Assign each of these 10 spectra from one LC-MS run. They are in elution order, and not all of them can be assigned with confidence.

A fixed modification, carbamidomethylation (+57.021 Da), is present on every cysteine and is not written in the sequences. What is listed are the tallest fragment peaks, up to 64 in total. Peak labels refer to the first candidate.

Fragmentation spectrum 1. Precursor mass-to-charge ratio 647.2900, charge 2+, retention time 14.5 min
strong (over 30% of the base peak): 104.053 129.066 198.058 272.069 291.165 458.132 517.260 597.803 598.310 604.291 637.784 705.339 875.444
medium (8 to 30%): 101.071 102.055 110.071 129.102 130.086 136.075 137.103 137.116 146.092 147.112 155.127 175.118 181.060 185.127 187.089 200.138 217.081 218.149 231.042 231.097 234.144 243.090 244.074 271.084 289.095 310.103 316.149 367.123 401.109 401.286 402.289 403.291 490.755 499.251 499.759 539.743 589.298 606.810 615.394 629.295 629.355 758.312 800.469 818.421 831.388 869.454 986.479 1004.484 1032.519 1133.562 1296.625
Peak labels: 517.26: y5, 705.34: y7, 637.78: precursor-H2O++, 272.07: b2-NH3, 604.29: y6, 875.44: y9, 291.17: y3, 458.13: b4-NH3, 129.10: y1-H2O, 1004.48: y10, 147.11: y1, 102.06: Imm-E, 289.10: b2, 818.42: y8, 401.11: b3-NH3, 101.07: a1, 271.08: b2-H2O, 130.09: y1-NH3, 758.31: b7-H2O, 499.25: y5-H2O, 986.48: y10-H2O, 234.14: y2
Matches:
- QCEGITSPEGSK selected as M+1 [0.90]
Calculated monoisotopic mass: 1291.5714 Da
Protein's organism: Homo sapiens
Measured neutral mass: 1292.565 Da (M+1 peak)

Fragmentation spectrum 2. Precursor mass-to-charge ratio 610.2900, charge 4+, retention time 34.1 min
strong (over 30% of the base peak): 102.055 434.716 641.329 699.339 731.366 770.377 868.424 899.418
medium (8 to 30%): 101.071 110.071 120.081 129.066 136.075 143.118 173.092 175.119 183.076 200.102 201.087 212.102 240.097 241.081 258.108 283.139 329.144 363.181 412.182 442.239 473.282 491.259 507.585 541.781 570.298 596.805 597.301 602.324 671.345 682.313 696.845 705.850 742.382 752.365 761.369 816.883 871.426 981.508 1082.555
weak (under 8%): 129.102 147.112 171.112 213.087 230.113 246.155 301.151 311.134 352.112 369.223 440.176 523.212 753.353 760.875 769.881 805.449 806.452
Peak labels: 868.42: y7, 699.34: b6, 770.38: b7, 731.37: y6, 434.72: y7++, 899.42: b8, 102.06: Imm-E, 641.33: y11++, 761.37: y13-NH3++, 1082.56: y9, 981.51: y8, 570.30: b5, 597.30: y10-NH3++, 602.32: y5, 671.35: a6, 110.07: Imm-H, 705.85: y12++, 101.07: Imm-Q, 175.12: y1, 240.10: internal QE-H2O, 742.38: a7, 871.43: a8, 442.24: b4, 201.09: internal EA, 541.78: y9++, 143.12: a2, 473.28: y4, 596.81: y10-H2O++, 258.11: internal QE, 696.85: y12-H2O++, 329.14: internal QEA, 200.10: internal AQ, 212.10: internal QT-H2O, 173.09: internal EA-CO, 752.37: b7-H2O, 183.08: internal EA-H2O, 491.26: y8++, 682.31: b6-NH3, 283.14: internal AQT-H2O, 760.88: y13-H2O++, 171.11: b2, 769.88: y13++, 753.35: b7-NH3, 301.15: internal AQT, 246.16: y2, 230.11: internal QT, 311.13: internal QEA-H2O
Matches:
- GLRDQEAEQEAQTIHEENIAR selected as M+1 [0.60]
- GLRDQEAEQ[+0.9840]EAQTIHEENIAR [0.30]
A deamidated peptide is hard to tell from a heavier isotope of the unmodified one.
Protein's organism: Homo sapiens
Measured neutral mass: 2437.131 Da (M+1 peak)

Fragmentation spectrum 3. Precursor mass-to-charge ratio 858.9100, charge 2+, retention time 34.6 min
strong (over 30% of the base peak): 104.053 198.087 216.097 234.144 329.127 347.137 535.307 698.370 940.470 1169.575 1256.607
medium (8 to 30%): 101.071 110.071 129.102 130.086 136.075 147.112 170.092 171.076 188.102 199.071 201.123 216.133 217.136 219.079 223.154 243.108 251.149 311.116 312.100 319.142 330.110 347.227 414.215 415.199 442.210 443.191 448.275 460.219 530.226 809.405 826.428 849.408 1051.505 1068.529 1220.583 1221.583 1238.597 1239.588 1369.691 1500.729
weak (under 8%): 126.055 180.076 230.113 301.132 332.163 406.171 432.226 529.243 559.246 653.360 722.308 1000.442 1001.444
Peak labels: 1256.61: y11, 347.14: b3, 216.10: b2, 329.13: b3-H2O, 535.31: y5, 234.14: y2, 104.05: Imm-M, 940.47: y8, 1169.58: y10, 698.37: y6, 198.09: b2-H2O, 330.11: b3-NH3, 448.28: y4, 849.41: precursor-H2O++, 442.21: b4-H2O, 1369.69: y12, 1068.53: y9, 147.11: y1, 101.07: a1, 188.10: a2, 347.23: y3, 1239.59: y11-NH3, 129.10: y1-H2O, 1051.51: y9-NH3, 443.19: b4-NH3, 130.09: y1-NH3, 826.43: y7, 243.11: internal QN, 460.22: b4, 1238.60: y11-H2O, 199.07: b2-NH3, 530.23: b5-NH3, 136.08: Imm-Y, 219.08: internal SM, 216.13: y2-H2O, 1500.73: y13, 201.12: internal IS, 319.14: a3, 809.41: y7-NH3, 432.23: a4, 332.16: internal SMI, 230.11: internal TQ, 1001.44: b9-H2O M+1, 406.17: internal NQY, 1000.44: b9-H2O, 529.24: b5-H2O
Matches:
- QSMISTQNQYSTLSK selected as M+1 [0.90]
Calculated monoisotopic mass: 1714.8196 Da
Protein's organism: Homo sapiens
Measured neutral mass: 1715.805 Da (M+1 peak)

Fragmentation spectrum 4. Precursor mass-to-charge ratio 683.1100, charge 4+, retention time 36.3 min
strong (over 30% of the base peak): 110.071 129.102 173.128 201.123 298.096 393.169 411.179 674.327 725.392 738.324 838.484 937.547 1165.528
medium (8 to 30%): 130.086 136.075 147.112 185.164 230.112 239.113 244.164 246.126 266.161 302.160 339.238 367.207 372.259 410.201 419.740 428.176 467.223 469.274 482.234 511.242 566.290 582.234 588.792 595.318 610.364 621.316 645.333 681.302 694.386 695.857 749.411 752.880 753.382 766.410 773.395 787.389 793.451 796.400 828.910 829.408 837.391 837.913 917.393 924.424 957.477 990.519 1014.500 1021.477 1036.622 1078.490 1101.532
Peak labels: 129.10: y1-H2O, 173.13: internal TV-CO, 411.18: b3, 110.07: Imm-H, 298.10: b2, 937.55: y8, 725.39: y6, 201.12: internal TV, 393.17: b3-H2O, 244.16: y2, 621.32: b5, 266.16: internal HK, 610.36: y5, 482.23: internal DTHK, 837.91: b15-H2O++, 147.11: y1, 302.16: b5-H2O++, 367.21: internal THK, 372.26: y3, 588.79: b10++, 130.09: y1-NH3, 419.74: y7++, 990.52: y18++, 753.38: b13++ M+1, 749.41: b6, 469.27: y8++, 695.86: b12++, 239.11: internal TH, 428.18: internal PSNE, 645.33: b11++, 787.39: b14-H2O++, 339.24: internal PLK, 752.88: b13++, 796.40: b14++, 467.22: internal IDTH
Matches:
- HCIPLKPSNELTNSTVVIDTHKPK selected as M+1 [0.75]
- HCIPLKPSNELTN[+0.9840]STVVIDTHKPK [0.15]
A deamidated peptide is hard to tell from a heavier isotope of the unmodified one.
Protein's organism: Homo sapiens
Measured neutral mass: 2728.411 Da (M+1 peak)

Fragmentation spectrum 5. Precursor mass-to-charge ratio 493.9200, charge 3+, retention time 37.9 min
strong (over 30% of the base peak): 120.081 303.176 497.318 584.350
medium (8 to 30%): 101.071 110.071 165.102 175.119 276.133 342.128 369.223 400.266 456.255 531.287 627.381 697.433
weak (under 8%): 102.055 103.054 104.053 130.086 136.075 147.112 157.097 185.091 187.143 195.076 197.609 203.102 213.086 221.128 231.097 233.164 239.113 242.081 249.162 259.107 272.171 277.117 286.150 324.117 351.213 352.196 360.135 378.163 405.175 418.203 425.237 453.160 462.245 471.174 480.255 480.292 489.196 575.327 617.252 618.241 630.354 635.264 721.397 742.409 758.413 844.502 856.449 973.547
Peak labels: 120.08: Imm-F, 584.35: y5, 497.32: y4, 697.43: y6, 276.13: b2, 400.27: y3, 101.07: Imm-Q, 844.50: y7, 213.09: internal ET-H2O, 231.10: internal ET, 249.16: y4++, 259.11: b2-NH3, 102.06: Imm-E, 489.20: b4-NH3, 351.21: internal PPR, 378.16: internal TEF, 185.09: internal SP, 277.12: internal EF, 618.24: b5-NH3, 147.11: y1, 480.29: y4-NH3, 203.10: internal ET-CO, 635.26: b5, 617.25: b5-H2O, 973.55: y8, 405.18: b3, 157.10: internal SP-CO, 130.09: y1-NH3
Matches:
- FQETEFLSPPRK selected as M+1 [0.75]
- FQ[+0.9840]ETEFLSPPRK [0.15]
A deamidated peptide is hard to tell from a heavier isotope of the unmodified one.
Protein's organism: Homo sapiens
Measured neutral mass: 1478.738 Da (M+1 peak)
Further peaks fit a co-eluting peptide: LQHTLQQVLDQR (3+), giving 175.12: y1, 303.18: y2, 418.20: y3, 480.26: b4, 531.29: y4, 630.35: y5, 721.40: b6, 758.41: y6

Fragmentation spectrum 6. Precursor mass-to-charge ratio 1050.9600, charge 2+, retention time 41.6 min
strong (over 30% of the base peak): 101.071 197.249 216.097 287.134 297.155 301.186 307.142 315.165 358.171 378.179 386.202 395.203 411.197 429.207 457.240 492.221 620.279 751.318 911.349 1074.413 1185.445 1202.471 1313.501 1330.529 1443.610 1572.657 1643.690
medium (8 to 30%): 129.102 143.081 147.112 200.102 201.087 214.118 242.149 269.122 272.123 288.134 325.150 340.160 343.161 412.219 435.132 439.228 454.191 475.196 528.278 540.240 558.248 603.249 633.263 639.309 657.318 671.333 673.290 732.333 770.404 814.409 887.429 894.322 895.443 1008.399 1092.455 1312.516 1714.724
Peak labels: 1074.41: y8, 911.35: y7, 101.07: Imm-Q, 492.22: y4, 1443.61: y11, 307.14: y2, 1202.47: y9, 297.16: b3-H2O, 751.32: y6, 287.13: internal SQA, 1313.50: y10-NH3, 358.17: internal SQAA, 1330.53: y10, 386.20: b4, 1572.66: y12, 378.18: y3, 620.28: y5, 1185.45: y9-NH3, 315.17: b3, 1643.69: y13, 216.10: internal SQ, 457.24: b5, 657.32: b7, 242.15: internal LQ, 603.25: y5-NH3, 528.28: b6, 200.10: internal QA, 147.11: y1, 201.09: internal AE, 439.23: b5-H2O, 214.12: internal AAA, 1714.72: y14, 770.40: b8, 639.31: b7-H2O, 343.16: internal AAAE, 475.20: y4-NH3, 269.12: internal SQA-H2O, 129.10: y1-H2O, 272.12: internal AAE, 894.32: y7-NH3, 143.08: internal AA
Matches:
- VSQAAAELQQYCMQNACK selected as M+1 [0.90]
Calculated monoisotopic mass: 2098.9234 Da
Protein's organism: Homo sapiens
Measured neutral mass: 2099.905 Da (M+1 peak)

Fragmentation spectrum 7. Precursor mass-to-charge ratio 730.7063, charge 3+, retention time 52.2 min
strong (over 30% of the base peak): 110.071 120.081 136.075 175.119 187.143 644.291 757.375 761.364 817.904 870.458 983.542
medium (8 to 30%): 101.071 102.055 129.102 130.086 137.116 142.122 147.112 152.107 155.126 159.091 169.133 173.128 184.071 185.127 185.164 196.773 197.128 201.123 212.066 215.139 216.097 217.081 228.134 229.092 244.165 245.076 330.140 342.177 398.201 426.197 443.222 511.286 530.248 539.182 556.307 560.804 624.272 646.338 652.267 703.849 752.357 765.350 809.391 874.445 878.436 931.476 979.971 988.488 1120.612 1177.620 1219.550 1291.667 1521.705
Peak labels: 870.46: y7, 757.38: y6, 817.90: y14++, 983.54: y8, 110.07: Imm-H, 175.12: y1, 761.36: y13++, 644.29: y5, 187.14: a2, 229.09: internal NN, 215.14: b2, 443.22: b4, 874.45: b16++, 703.85: y12++, 342.18: internal NNL, 216.10: internal TN, 426.20: b4-NH3, 530.25: y4, 197.13: b2-H2O, 646.34: y11++, 1521.71: y13, 1177.62: y10, 988.49: y17++, 228.13: internal NL, 809.39: y14-NH3++, 560.80: y9++, 931.48: y16++, 330.14: internal TNN, 752.36: y13-H2O++, 1291.67: y11, 556.31: b5, 979.97: y17-NH3++
Matches:
- LTNNLLDDNGHIILNSMHR [0.99]
Calculated monoisotopic mass: 2189.1011 Da
Precursor mass error: -1.9 ppm
Measured neutral mass: 2189.097 Da

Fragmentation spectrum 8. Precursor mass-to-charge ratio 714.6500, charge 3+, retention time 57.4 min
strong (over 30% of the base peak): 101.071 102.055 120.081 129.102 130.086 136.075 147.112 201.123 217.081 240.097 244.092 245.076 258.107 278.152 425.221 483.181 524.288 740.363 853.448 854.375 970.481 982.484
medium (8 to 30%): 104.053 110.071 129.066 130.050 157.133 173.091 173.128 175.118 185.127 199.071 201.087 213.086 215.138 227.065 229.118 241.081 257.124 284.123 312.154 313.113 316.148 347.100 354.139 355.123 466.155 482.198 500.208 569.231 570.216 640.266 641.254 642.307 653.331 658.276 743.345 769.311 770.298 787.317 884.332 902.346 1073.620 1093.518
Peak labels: 740.36: y6, 102.06: Imm-E, 120.08: Imm-F, 853.45: y7, 245.08: internal ED, 425.22: y3, 147.11: y1, 240.10: b2-NH3, 278.15: y2, 201.12: internal LS, 217.08: internal ES, 982.48: y8, 258.11: internal EQ, 524.29: y4, 129.10: y1-H2O, 101.07: a1, 130.09: y1-NH3, 244.09: internal NE, 483.18: b4-NH3, 173.13: internal LS-CO, 884.33: b8-H2O, 316.15: internal SEV, 902.35: b8, 354.14: b3-NH3, 653.33: y5, 640.27: b6-H2O, 229.12: internal EV, 569.23: b5-H2O, 199.07: internal ES-H2O, 658.28: b6, 257.12: b2, 769.31: b7-H2O, 482.20: b4-H2O, 227.07: internal ED-H2O, 641.25: b6-NH3, 500.21: b4, 770.30: b7-NH3, 787.32: b7, 1093.52: y9-NH3, 570.22: b5-NH3, 201.09: internal AE, 173.09: internal AE-CO, 104.05: Imm-M
Matches:
- QQNESAEDEQELSEVFMK selected as M+1 [0.90]
Calculated monoisotopic mass: 2139.9266 Da
Protein's organism: Homo sapiens
Measured neutral mass: 2140.928 Da (M+1 peak)

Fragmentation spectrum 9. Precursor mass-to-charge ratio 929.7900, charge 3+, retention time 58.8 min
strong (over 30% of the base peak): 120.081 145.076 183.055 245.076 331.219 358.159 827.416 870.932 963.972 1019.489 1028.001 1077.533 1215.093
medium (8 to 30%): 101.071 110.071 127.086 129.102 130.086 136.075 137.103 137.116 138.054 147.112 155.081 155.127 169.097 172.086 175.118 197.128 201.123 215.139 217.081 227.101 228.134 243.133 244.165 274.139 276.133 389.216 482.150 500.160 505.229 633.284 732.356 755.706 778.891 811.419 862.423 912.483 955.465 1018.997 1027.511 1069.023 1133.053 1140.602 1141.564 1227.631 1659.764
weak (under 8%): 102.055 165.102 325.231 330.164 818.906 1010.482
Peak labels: 245.08: b2, 963.97: y17++, 1028.00: y18++, 827.42: y15++, 358.16: b3, 870.93: y16++, 1077.53: y19++, 1019.49: y18-NH3++, 120.08: Imm-F, 331.22: y2, 1215.09: y21++, 1141.56: y20++, 175.12: y1, 276.13: internal FQ, 215.14: internal TI, 1133.05: y20-NH3++, 217.08: a2, 110.07: Imm-H, 1019.00: y18-H2O++, 505.23: b4, 243.13: internal EI, 955.47: y17-NH3++, 778.89: y14++, 732.36: b6, 228.13: internal QV, 101.07: Imm-Q, 1069.02: y19-NH3++, 389.22: internal IFQ, 633.28: b5, 862.42: y16-NH3++, 197.13: internal TI-H2O, 330.16: a3, 818.91: y15-NH3++, 102.06: Imm-E
Matches:
- DEIFQVQWSPHNETILASSGTDRR selected as M+1 [0.90]
Calculated monoisotopic mass: 2785.3420 Da
Protein's organism: Homo sapiens
Measured neutral mass: 2786.348 Da (M+1 peak)

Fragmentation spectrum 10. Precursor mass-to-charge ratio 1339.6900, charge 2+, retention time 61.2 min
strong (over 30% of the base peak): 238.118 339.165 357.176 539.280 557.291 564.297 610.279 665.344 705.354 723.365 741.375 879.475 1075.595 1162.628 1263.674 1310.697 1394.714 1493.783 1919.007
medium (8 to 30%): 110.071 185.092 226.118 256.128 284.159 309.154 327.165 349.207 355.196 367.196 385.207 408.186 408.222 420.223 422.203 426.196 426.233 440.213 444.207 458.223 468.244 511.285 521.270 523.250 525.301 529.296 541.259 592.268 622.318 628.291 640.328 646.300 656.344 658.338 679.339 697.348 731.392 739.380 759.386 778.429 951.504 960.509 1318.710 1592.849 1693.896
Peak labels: 1075.60: y10, 357.18: internal TPSA, 1919.01: y18, 741.38: b8-H2O, 1394.71: y13, 1493.78: y14, 1162.63: y11, 1263.67: y12, 665.34: y6, 879.48: y8, 238.12: internal PSA-H2O, 557.29: internal PSATSL, 564.30: y5, 226.12: internal PQ, 628.29: b7-H2O, 256.13: internal PSA, 525.30: internal PQTVV, 759.39: b8, 426.23: internal SLPQ, 440.21: b5-H2O, 185.09: b2-H2O, 1592.85: y15, 778.43: y7, 327.17: internal PQT, 458.22: b5, 309.15: internal PQT-H2O, 444.21: internal PSATS, 541.26: b6-H2O, 385.21: internal TSPV, 1693.90: y16, 731.39: a8, 656.34: internal PQTVVM, 646.30: b7, 284.16: internal SPV, 349.21: y3
Matches:
- TTPSATSLPQTVVMTSPVTLTSQTTK selected as M+1 [0.70]
- TTPSATSLPQ[+0.9840]TVVMTSPVTLTSQTTK [0.20]
A deamidated peptide is hard to tell from a heavier isotope of the unmodified one.
Protein's organism: Homo sapiens
Measured neutral mass: 2677.365 Da (M+1 peak)

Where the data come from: The sample comes from Homo sapiens. Sample conditions: strain: HEK293; material: cells; extract: total proteome; method: SILAC labelling; fraction: 06. Cleaved with trypsin. Fragment ions were generated by HCD.